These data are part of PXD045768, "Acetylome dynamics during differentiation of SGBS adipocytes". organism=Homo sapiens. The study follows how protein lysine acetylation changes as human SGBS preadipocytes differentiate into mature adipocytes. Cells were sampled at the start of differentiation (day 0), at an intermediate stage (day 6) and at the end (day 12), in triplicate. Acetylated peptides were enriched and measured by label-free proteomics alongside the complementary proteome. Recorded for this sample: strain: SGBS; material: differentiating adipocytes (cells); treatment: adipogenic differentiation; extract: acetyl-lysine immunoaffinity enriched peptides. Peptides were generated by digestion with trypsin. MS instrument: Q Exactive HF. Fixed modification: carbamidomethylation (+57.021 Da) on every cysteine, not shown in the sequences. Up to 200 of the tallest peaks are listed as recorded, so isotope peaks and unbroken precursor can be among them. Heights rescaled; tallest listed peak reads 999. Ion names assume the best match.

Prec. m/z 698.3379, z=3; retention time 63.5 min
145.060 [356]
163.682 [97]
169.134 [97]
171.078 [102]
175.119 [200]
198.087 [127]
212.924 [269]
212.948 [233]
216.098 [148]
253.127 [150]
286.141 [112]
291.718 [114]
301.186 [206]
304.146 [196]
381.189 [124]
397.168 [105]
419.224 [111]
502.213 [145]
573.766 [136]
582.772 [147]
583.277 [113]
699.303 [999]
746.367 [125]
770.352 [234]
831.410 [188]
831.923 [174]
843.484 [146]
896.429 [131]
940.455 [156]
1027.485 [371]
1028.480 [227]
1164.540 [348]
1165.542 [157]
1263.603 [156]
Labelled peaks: 175.119 is y1, 770.352 is y6, 940.455 is y8, 1027.485 is y9, 1164.540 is y10, 582.772 is y10 2+, 1263.603 is y11, 746.367 is y13 2+, 831.410 is y14 2+, 145.060 is b2, 216.098 is b3, 573.766 is y10-H2O 2+, 198.087 is b3-H2O, 286.141 is int K[Acetyl]D, 381.189 is int VHSG, 502.213 is int SEK[Acetyl]D, 583.277 is y10 2+ isotope, 1028.480 is y9 isotope, 1165.542 is y10 isotope
Candidates: {"SGASEK[Acetyl]DIVHSGLAYTMER": 0.99}
PTMs: acetylation on K6 | Calculated monoisotopic mass: 2091.9895 Da | Protein's organism: Homo sapiens | Observed mass: 2091.992 Da | Stretches of unproven order: S1-G2, S4-E5, D7-I8, G12-L13, A14-E18